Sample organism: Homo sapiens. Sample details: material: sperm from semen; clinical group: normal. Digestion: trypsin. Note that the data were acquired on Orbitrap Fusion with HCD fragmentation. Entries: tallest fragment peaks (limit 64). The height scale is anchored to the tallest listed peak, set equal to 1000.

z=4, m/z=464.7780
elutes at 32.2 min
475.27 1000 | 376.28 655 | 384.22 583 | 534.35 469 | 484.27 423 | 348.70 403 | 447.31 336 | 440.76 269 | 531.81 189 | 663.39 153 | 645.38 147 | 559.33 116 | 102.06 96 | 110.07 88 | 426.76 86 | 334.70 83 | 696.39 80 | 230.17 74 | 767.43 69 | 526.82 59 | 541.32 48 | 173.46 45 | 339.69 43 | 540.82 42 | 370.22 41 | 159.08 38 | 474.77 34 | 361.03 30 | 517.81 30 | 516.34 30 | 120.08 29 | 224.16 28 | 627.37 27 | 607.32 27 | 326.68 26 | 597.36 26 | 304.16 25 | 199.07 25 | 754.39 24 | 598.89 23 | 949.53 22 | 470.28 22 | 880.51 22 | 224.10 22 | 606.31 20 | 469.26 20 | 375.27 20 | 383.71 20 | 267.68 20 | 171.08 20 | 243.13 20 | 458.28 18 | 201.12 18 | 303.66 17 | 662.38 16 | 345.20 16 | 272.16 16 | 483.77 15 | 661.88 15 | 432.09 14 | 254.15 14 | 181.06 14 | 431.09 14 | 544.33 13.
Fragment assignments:
| m/z | ion |
|---|---|
| 475.27 | b7-H2O^2+ |
| 376.28 | y1 |
| 384.22 | b5^2+ |
| 534.35 | y3 |
| 484.27 | b7^2+ |
| 348.70 | b4^2+ |
| 447.31 | y2 |
| 440.76 | b6^2+ |
| 531.81 | b8-H2O^2+ |
| 663.39 | y4 |
| 645.38 | y4-H2O |
| 559.33 | b3 |
| 102.06 | imm. E |
| 110.07 | imm. H |
| 696.39 | b4 |
| 230.17 | cleaved tag |
| 767.43 | b5 |
| 541.32 | b3-H2O |
| 339.69 | b4-H2O^2+ |
| 540.82 | b8^2+ |
| 159.08 | int. SA |
| 516.34 | y3-H2O |
| 224.16 | y2^2+ |
| 597.36 | b9^2+ |
| 949.53 | b7-H2O |
| 880.51 | b6 |
| 267.68 | y3^2+ |
| 243.13 | int. LE |
| 458.28 | b2 |
| 201.12 | int. IS |
| 662.38 | b10^2+ iso1 |
| 345.20 | b1 |
| 272.16 | int. AIS |
| 661.88 | b10^2+ |
| 254.15 | int. AIS-H2O |
Peptide: (tmt)-DLTHAISILESAK(tmt) [99%]
Precursor mass error: +0.4 ppm
Intensity explained: 87%
Cleavages seen: 12 of 12
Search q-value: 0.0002
Order not fixed by the main ion series: none